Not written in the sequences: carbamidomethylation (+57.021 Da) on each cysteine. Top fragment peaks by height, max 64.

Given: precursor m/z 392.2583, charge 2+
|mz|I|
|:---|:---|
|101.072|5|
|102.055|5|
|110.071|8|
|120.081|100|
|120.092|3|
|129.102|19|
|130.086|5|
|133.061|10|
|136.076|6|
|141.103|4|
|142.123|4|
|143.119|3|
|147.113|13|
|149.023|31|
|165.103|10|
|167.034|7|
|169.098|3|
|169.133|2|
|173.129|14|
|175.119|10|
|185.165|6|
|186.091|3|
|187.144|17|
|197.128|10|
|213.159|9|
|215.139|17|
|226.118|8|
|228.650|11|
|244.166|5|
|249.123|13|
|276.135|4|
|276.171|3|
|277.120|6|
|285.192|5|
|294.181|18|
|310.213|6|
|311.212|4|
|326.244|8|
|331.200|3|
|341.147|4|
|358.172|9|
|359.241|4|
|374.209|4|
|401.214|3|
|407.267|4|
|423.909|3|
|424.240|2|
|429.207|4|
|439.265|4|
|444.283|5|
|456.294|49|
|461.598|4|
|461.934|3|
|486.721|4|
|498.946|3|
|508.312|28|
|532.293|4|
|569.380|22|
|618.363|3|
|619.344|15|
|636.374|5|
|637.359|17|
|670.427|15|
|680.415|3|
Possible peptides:
1. LTLPALR: 98%
Calculated mass: 782.5014 Da | Error: +0.8 ppm | Intensity explained: 27% | Bond coverage: 5 of 6 | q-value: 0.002 | Precursor neutral mass: 782.502 Da | Specificity: one end was not made by the enzyme
Marked peaks:
- y1+, 175.119
- a2+, 187.144
- b2-H2O+, 197.128
- b2+, 215.139
- y4++, 228.650
- y5++, 285.192
- b3-H2O+, 310.213
- y3+, 359.241
- b4-H2O+, 407.267
- y4-NH3+, 439.265
- y4+, 456.294
- y5+, 569.380
- y6+, 670.427

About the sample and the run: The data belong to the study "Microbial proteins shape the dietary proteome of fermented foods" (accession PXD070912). The sample: material: tempeh; extract: SDS lysate, S-Trap tryptic peptides. Protease: trypsin. Fragmentation: HCD; instrument: Orbitrap Exploris 480.